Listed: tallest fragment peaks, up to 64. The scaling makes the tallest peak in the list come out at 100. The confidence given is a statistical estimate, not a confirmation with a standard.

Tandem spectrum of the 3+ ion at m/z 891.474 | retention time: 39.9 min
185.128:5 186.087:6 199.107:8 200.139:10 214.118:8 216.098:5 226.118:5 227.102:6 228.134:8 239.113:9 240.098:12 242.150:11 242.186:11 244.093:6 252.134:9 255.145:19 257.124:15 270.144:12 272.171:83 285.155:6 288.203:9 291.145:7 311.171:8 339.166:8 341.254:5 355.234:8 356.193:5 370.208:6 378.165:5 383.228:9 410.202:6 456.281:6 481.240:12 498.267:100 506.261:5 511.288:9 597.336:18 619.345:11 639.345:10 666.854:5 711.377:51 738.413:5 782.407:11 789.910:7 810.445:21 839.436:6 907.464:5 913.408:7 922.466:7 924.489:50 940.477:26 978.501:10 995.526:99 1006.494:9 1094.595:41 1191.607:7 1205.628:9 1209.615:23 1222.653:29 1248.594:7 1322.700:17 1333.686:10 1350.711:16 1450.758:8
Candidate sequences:
1) LKVDYYGTPTAIQQVANVNVPEPR	99%
Formula: C120H190N32O37
Monoisotopic mass: 2671.3970 Da
Cleavages seen: 18 of 23
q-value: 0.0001
Source protein: Ribosome-recycling factor (frr, C7GFX6)
Residues: 39-62
Observed mass: 2671.400 Da
Explained peaks: 185.128: internal-AI | 186.087: internal-AN | 199.107: internal-TP | 200.139: internal-QV-CO | 214.118: internal-NV | 227.102: internal-PE | 228.134: internal-QV | 242.150: internal-IQ | 242.186: b(2) | 252.134: internal-PTA-H2O | 255.145: y(2)-NH3 | 257.124: internal-QQ | 270.144: internal-PTA | 272.171: y(2) | 285.155: internal-VAN | 311.171: internal-NVP | 341.254: b(3) | 356.193: y(6)++ | 370.208: internal-IQQ | 378.165: internal-VDY | 383.228: internal-PTAI | 456.281: b(4) | 481.240: y(4)-NH3 | 498.267: y(4) | 506.261: internal-KVDY | 511.288: internal-PTAIQ | 597.336: y(5) | 619.345: b(5) | 639.345: internal-PTAIQQ | 666.854: y(12)-H2O++ | 711.377: y(6) | 782.407: b(6) | 789.910: b(14)++ | 810.445: y(7) | 839.436: b(7) | 907.464: y(8)-NH3 | 922.466: b(8)-H2O | 924.489: y(8) | 940.477: b(8) | 978.501: y(9)-NH3 | 995.526: y(9) | 1094.595: y(10) | 1191.607: b(11)-H2O | 1205.628: y(11)-NH3 | 1209.615: b(11) | 1222.653: y(11) | 1322.700: b(12) | 1333.686: y(12)-NH3 | 1350.711: y(12) | 1450.758: b(13)

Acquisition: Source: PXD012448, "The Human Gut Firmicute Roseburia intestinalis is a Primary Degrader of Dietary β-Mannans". The sample was sourced from Roseburia intestinalis L1-82. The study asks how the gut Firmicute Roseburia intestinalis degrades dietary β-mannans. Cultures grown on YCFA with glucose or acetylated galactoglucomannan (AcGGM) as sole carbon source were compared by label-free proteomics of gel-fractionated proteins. Sample conditions: strain: L1-82; genome: PRJNA30005; medium: YCFA with 0.5% glucose; time: mid-exponential phase. Enzyme: trypsin. The instrument was Q Exactive, and the fragmentation method was HCD.